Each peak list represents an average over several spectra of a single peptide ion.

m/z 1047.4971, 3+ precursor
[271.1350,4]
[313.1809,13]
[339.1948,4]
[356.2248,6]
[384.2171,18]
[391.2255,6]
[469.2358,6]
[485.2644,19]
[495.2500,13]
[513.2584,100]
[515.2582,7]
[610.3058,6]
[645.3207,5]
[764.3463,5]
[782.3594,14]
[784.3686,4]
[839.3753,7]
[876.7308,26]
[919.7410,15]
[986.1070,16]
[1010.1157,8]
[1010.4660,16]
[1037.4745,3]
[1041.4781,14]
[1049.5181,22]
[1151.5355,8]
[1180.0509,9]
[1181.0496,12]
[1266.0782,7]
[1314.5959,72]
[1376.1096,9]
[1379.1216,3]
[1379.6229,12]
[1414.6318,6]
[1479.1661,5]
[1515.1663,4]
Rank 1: LAGAAEPGDGPTSAGAATGAGGDVEGRPTEEPFK
Assignment confidence: toss-up
Assignments:
271.14 → internal-AGAA
313.18 → b4
356.22 → a5
384.22 → b5
391.23 → y3
485.26 → a6
495.25 → b6-H2O
513.26 → b6
610.31 → b7
764.35 → b9-H2O
782.36 → b9
839.38 → b10
986.11 → y32+++
1037.47 → b12
1041.48 → precursor-H2O+++
1151.54 → y24++
1180.05 → y25++
1266.08 → y27++
1314.60 → y28++
1379.12 → y29++
1414.63 → y30++

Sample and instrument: Sample: Zea mays. Method used for fragmentation: CID.